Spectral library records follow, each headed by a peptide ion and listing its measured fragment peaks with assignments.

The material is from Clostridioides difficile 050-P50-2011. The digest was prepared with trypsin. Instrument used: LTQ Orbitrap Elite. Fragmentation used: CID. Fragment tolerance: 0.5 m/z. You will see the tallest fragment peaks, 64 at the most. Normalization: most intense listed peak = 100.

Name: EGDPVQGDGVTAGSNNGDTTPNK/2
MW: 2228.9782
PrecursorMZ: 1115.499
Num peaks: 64
340.23 9 y3-H2O
358.24 13 y3
381.30 8 b4-H2O
452.43 14
459.23 14 y4
480.28 30 b5-H2O
497.34 12
498.27 12 b5
560.51 13 y5
608.49 9
626.37 9 b6
665.38 11 b7-H2O
675.41 11 y6
798.40 20 b8
799.47 9 b8 M+1
866.97 41 y18++
867.92 13
918.43 8
936.43 12 b10-H2O
954.50 36 b10
955.79 13
956.79 15
960.55 9 y9
965.34 94 y20++
965.95 17
1020.65 7
1023.04 23
1037.46 16 b11-H2O
1047.62 22 y10
1055.57 10 b11
1084.54 8
1088.47 10
1097.68 36
1098.53 36
1104.57 79 y11
1105.62 41 y11 M+1
1175.52 34 y12
1176.59 20 y12 M+1
1177.71 9
1184.64 13
1236.84 9
1259.78 9
1276.61 100 y13
1277.67 58 y13 M+1
1366.35 18
1375.59 9 y14
1432.75 25 y15
1433.71 30
1521.90 7
1537.88 8
1547.73 15 y16
1548.83 17 y16 M+1
1587.81 12 y17-NH3
1604.75 76 y17
1605.64 37 y17 M+1
1671.66 13
1716.00 14
1716.85 16
1732.99 23 y18
1733.91 9 y18 M+1
1783.65 7
1837.72 8
1855.79 9 b20-NH3
1873.79 22
P(correct): 99%

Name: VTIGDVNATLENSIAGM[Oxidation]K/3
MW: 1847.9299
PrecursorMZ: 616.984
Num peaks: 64
416.37 12
422.25 12 y4
427.48 7
483.99 15
489.91 10 y9++
529.37 8
535.46 9 y5
544.42 7
557.51 7
558.39 9
559.66 8
579.30 7
585.47 8 b6
595.83 19
597.43 13
599.43 20
600.42 9
605.19 39 b12-H2O++ or y6-NH3
605.86 8
608.24 21
639.77 12
658.06 12 b13++
659.28 8
665.11 8
668.04 10
697.26 17
701.76 7
705.62 13
717.09 11
729.21 8
730.27 8
732.67 35
733.51 16
736.22 25 y7
737.23 8 y7 M+1
740.21 7 y14++
745.54 100
746.25 20
750.00 8 b15++
751.39 19
752.32 13
759.41 7
760.10 8
768.21 9
772.53 11
778.49 29 b16++
785.70 12
789.26 14
790.15 9
793.52 7
809.30 8
815.94 9
816.74 22
825.29 63 y16++
826.15 7
828.20 12
828.90 9
852.02 7 b17++
853.48 10
865.42 18 y8
866.60 7 y8 M+1
871.60 10 b9
934.37 9
935.17 8
P(correct): 99%

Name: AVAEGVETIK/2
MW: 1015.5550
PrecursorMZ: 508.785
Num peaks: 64
171.14 12 b2
201.21 4
242.24 7
336.17 6
361.42 5 y3
370.89 90
378.94 7
382.47 6
392.65 6
419.83 7
423.74 27 y8++
424.42 8
427.53 5
436.89 4
438.01 21
441.55 8
442.27 4
443.10 7
456.40 4
462.26 5
463.09 88
466.37 5
472.54 7
473.42 6
476.53 5
477.49 4
478.91 13
480.04 9
481.14 8
482.16 13
484.47 5
486.02 5
490.40 35 y4
491.31 36
492.32 6
497.22 21
499.94 100 p-H2O++
500.83 8
582.35 13
589.45 4 y5
597.03 4
638.43 5 b7-H2O
643.39 10
644.49 4
646.52 43 y6
647.48 9 y6 M+1
656.48 12 b7
666.40 5
729.41 17
739.53 7 b8-H2O
740.46 10
741.39 4
775.61 23 y7
776.55 6 y7 M+1
784.53 24
785.57 11
800.34 5
801.43 4
804.68 5
816.58 12
846.51 90 y8
847.60 33 y8 M+1
852.59 6 b9-H2O
870.57 4 b9
P(correct): 99%

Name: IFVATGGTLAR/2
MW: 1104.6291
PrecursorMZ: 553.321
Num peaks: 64
233.18 20 a2
243.17 9 b2-H2O
261.18 36 b2
360.25 13 b3
403.35 10 a4
414.55 23
419.27 10
423.23 10
431.22 11 b4
442.25 11
453.26 17
460.47 10 y4
461.45 18
471.00 8
489.12 8
490.26 11
495.41 20
501.90 11
504.47 8
506.29 20
508.34 18
509.30 8
510.46 10
514.35 15 b5-H2O
517.31 21 y5
518.44 16
522.10 28
523.03 11
524.42 8
525.29 12
526.28 9
531.80 20
532.75 29
535.16 78
536.29 67
539.18 8
541.31 9
542.32 30
543.09 9
544.13 100 p-H2O++
544.85 67
574.43 50 y6
575.36 9 y6 M+1
590.41 9
628.51 10 b7-H2O
643.46 8
658.00 9
662.17 10
663.52 13
675.53 33 y7
676.55 13 y7 M+1
687.49 25
688.40 8
746.49 35 y8
747.48 22
749.49 13
758.62 8
845.58 85 y9
846.60 23 y9 M+1
848.57 12
861.61 8
862.46 17
890.65 9
907.61 12
P(correct): 99%

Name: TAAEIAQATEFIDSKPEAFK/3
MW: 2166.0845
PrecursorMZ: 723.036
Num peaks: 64
244.21 2 b3
355.20 2 b4-H2O
373.18 5 b4
458.30 2
468.33 5
486.24 7 b5
487.31 2 b5 M+1
539.27 4 b6-H2O
556.35 3
557.42 2
585.77 8
591.51 3
592.44 2
599.27 2
624.07 37 b12++
624.81 7
626.90 2
630.25 3
635.32 11
636.07 2
656.25 3
657.28 2
660.07 4
666.07 17 y18+++
667.02 2
669.77 3
670.40 5
678.29 2
679.03 7
687.65 2
689.50 2
696.98 2
702.72 2
704.48 2
705.47 7
706.64 12 y12++
707.45 3
708.58 3
713.94 2
714.58 2
742.15 15 y13++
743.11 3
797.31 3
798.11 5
806.18 28 y14++
807.20 9
826.20 2
841.74 95 y15++
842.54 29
885.46 3
890.50 2
898.24 58 y16++
899.15 21
954.27 2
962.85 39 y17++
963.63 14
989.68 3
998.34 100 y18++
999.18 37
1033.85 4
1071.65 2
1170.60 6
1269.72 6
1270.84 3
P(correct): 99%

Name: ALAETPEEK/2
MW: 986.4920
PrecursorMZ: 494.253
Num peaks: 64
157.05 10 a2
185.05 22 b2
201.06 4
230.18 4
256.24 7 b3
276.22 3 y2
357.29 2
362.22 3
385.18 11 b4
387.29 4 y3-H2O
389.74 3
390.39 3
393.14 6
393.90 6
402.32 12 y7++
407.44 5
408.24 11
411.53 2
428.00 6
438.54 4
444.22 4
447.37 3
451.44 2
452.56 9
453.50 6
458.58 6
459.46 4
460.43 2
461.46 25
462.24 7
466.44 2
468.25 3 b5-H2O
469.27 3
471.43 3
472.46 4
473.45 3
476.00 18
477.11 16
478.24 4
479.98 3
484.61 89
485.46 92 p-H2O++
486.38 13
502.32 7 y4
579.39 3
603.29 24 y5
604.30 6 y5 M+1
657.39 4
714.39 3 y6-H2O
732.34 25 y6
733.41 8 y6 M+1
756.44 13
757.44 6
758.51 2
785.47 5 y7-H2O
793.50 3
803.42 100 y7
804.40 30 y7 M+1
839.44 4
841.50 4 b8
857.45 26
858.52 12
859.54 4
867.52 2
P(correct): 99%